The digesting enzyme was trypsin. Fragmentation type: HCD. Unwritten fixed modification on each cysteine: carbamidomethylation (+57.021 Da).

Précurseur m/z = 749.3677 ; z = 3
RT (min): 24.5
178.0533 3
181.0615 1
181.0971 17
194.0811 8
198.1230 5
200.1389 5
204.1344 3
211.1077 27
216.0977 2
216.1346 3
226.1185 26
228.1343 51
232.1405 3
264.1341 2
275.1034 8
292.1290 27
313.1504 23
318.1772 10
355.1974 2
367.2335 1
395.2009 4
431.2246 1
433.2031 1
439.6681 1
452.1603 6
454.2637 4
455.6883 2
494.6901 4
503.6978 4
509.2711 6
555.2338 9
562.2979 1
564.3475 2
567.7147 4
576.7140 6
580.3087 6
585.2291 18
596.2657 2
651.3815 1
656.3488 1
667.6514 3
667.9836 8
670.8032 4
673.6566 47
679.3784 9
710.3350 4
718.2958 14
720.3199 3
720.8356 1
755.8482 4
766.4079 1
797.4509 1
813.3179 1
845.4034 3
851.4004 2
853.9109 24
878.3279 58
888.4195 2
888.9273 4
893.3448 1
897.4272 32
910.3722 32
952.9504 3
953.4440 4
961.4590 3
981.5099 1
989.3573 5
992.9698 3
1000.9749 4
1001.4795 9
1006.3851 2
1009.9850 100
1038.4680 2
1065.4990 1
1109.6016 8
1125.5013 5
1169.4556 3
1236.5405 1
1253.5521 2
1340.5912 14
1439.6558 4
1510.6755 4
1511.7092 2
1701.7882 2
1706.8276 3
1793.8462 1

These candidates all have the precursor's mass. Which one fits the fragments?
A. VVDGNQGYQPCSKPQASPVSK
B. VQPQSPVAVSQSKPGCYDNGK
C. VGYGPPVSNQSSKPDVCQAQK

Answer: B, VQPQSPVAVSQSKPGCYDNGK. Matched b and y ion counts: 0 for A, 21 for B and 0 for C.

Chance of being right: 99%
Interpreted peaks:
1009.9850: y(19)++
228.1343: b(2)
673.6566: y(19)+++
910.3722: y(8)
897.4272: y(17)++
211.1077: b(2)-NH3
226.1185: internal QP
853.9109: y(16)++
313.1504: internal PQS
1340.5912: y(12)
318.1772: y(3)
1001.4795: y(19)-NH3++
580.3087: internal PQSPVA
509.2711: internal PQSPV
198.1230: internal QP-CO
200.1389: a(2)
1125.5013: y(10)
1000.9749: y(19)-H2O++
670.8032: y(12)++
888.9273: y(17)-H2O++ iso1
1439.6558: y(13)
454.2637: internal PVAVS
755.8482: y(14)++
953.4440: y(18)-NH3++ iso1
961.4590: y(18)++
1706.8276: y(16)
204.1344: y(2)
216.1346: internal SK
845.4034: y(16)-NH3++
952.9504: y(18)-NH3++
355.1974: internal SPVA
1038.4680: y(9)
455.6883: y(8)++
216.0977: internal QS
888.4195: y(17)-H2O++
596.2657: y(5)
1253.5521: y(11)
431.2246: internal SQSK
893.3448: y(8)-NH3
433.2031: y(4)
367.2335: internal PVAV
1236.5405: y(11)-NH3
813.3179: y(7)
1793.8462: y(17)
1065.4990: y(20)-NH3++